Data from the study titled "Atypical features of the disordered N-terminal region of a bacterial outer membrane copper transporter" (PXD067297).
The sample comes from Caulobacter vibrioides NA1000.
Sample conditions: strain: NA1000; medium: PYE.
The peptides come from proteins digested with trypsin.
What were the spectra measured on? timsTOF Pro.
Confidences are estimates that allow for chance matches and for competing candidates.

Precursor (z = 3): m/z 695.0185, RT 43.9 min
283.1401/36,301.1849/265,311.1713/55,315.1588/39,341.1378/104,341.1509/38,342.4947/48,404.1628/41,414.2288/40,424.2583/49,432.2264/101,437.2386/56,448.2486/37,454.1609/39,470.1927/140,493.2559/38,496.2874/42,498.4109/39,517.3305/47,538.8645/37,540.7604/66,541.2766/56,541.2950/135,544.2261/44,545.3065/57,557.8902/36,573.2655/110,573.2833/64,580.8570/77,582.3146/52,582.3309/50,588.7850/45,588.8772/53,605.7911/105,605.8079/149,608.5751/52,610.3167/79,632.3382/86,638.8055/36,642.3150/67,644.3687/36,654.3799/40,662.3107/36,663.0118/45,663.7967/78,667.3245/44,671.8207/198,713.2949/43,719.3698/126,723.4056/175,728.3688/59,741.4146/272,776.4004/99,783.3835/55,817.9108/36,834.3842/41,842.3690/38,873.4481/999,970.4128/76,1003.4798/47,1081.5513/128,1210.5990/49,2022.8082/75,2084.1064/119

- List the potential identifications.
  {"AGLGELSLPENEPGSSIMPGK": "99%"}

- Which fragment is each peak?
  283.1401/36 unassigned,301.1849/265 y3,311.1713/55 unassigned,315.1588/39 unassigned,341.1378/104 unassigned,341.1509/38 unassigned,342.4947/48 unassigned,404.1628/41 unassigned,414.2288/40 unassigned,424.2583/49 unassigned,432.2264/101 y4,437.2386/56 unassigned,448.2486/37 unassigned,454.1609/39 unassigned,470.1927/140 unassigned,493.2559/38 unassigned,496.2874/42 unassigned,498.4109/39 unassigned,517.3305/47 unassigned,538.8645/37 unassigned,540.7604/66 unassigned,541.2766/56 unassigned,541.2950/135 b6,544.2261/44 unassigned,545.3065/57 y5,557.8902/36 unassigned,573.2655/110 internal PGSSIM,573.2833/64 unassigned,580.8570/77 unassigned,582.3146/52 unassigned,582.3309/50 unassigned,588.7850/45 unassigned,588.8772/53 unassigned,605.7911/105 unassigned,605.8079/149 unassigned,608.5751/52 unassigned,610.3167/79 b7-H2O,632.3382/86 y6,638.8055/36 unassigned,642.3150/67 unassigned,644.3687/36 unassigned,654.3799/40 unassigned,662.3107/36 unassigned,663.0118/45 unassigned,663.7967/78 unassigned,667.3245/44 unassigned,671.8207/198 y13(2+),713.2949/43 unassigned,719.3698/126 y7,723.4056/175 b8-H2O,728.3688/59 y14(2+),741.4146/272 b8,776.4004/99 y8,783.3835/55 unassigned,817.9108/36 unassigned,834.3842/41 unassigned,842.3690/38 unassigned,873.4481/999 y9,970.4128/76 unassigned,1003.4798/47 unassigned,1081.5513/128 b11,1210.5990/49 b12,2022.8082/75 unassigned,2084.1064/119 unassigned

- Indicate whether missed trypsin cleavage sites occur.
  No missed sites.

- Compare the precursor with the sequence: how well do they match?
  By calculation the m/z is 695.0174, which means an error of +1.6 ppm.

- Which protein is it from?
  Fumarate hydratase class II (fumC, Q9A6I5), residues 304 to 324.

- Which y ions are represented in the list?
  y3, y4, y5, y6, y7, y8, y9, y13 and y14.